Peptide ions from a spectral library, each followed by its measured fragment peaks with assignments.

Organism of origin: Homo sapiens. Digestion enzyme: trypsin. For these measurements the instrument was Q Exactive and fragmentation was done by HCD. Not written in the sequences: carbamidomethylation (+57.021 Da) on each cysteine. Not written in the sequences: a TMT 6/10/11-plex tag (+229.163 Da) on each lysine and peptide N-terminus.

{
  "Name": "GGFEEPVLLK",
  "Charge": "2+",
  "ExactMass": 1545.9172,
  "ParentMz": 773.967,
  "mzs": [101.071, 102.056, 110.072, 115.087, 120.081, 133.043, 136.076, 156.077, 159.092, 169.134, 173.150, 175.119, 175.157, 176.159, 186.154, 188.160, 197.129, 199.108, 213.088, 226.119, 230.171, 248.180, 287.192, 315.260, 343.255, 344.215, 345.194, 376.276, 433.298, 434.308, 443.283, 447.315, 458.282, 463.301, 473.336, 487.311, 489.362, 491.283, 504.335, 515.303, 532.369, 556.366, 564.357, 592.328, 602.445, 605.386, 620.323, 621.342, 633.418, 661.411, 669.450, 677.440, 692.385, 694.930, 699.427, 718.433, 720.348, 721.371, 726.396, 732.455, 740.416, 749.367, 759.430, 764.959, 784.478, 798.570, 799.587, 807.443, 814.503, 815.999, 816.418, 820.438, 822.369, 825.473, 828.468, 831.525, 846.420, 860.474, 895.488, 915.531, 917.490, 927.615, 928.573, 934.477, 945.490, 959.539, 986.505, 987.487, 1009.594, 1023.614, 1030.583, 1035.497, 1058.572, 1063.525, 1072.550, 1171.662, 1172.640, 1317.747, 1388.798, 1389.798],
  "intensities": [8, 6, 57, 8, 8, 5, 10, 5, 17, 6, 5, 9, 5, 6, 4, 8, 5, 4, 5, 8, 100, 5, 6, 10, 18, 8, 6, 58, 15, 4, 5, 6, 24, 10, 4, 6, 19, 9, 5, 10, 5, 9, 18, 8, 16, 4, 22, 18, 4, 4, 7, 13, 8, 4, 5, 6, 6, 14, 5, 11, 5, 37, 5, 5, 30, 26, 9, 5, 6, 7, 8, 10, 10, 6, 6, 4, 8, 7, 4, 4, 8, 4, 19, 5, 16, 6, 6, 5, 6, 5, 4, 5, 14, 8, 7, 8, 6, 5, 13, 25],
  "annotation": ["", "imm. E", "", "", "imm. F", "", "", "", "", "", "", "", "", "", "", "", "", "", "", "", "cleaved tag", "", "b1", "", "", "b2", "", "y1", "", "", "", "", "", "", "", "", "y2", "b3", "", "", "", "", "", "a4", "y3", "", "b4", "", "", "", "", "", "", "", "", "", "", "a5", "", "", "", "b5", "", "p-H2O²⁺", "", "y5", "", "", "", "", "", "", "", "", "", "", "b6", "", "", "", "a7", "y6", "", "", "b7", "", "", "", "", "", "a8", "", "b8", "", "", "b9", "", "", "", ""]
}
Probability: 99%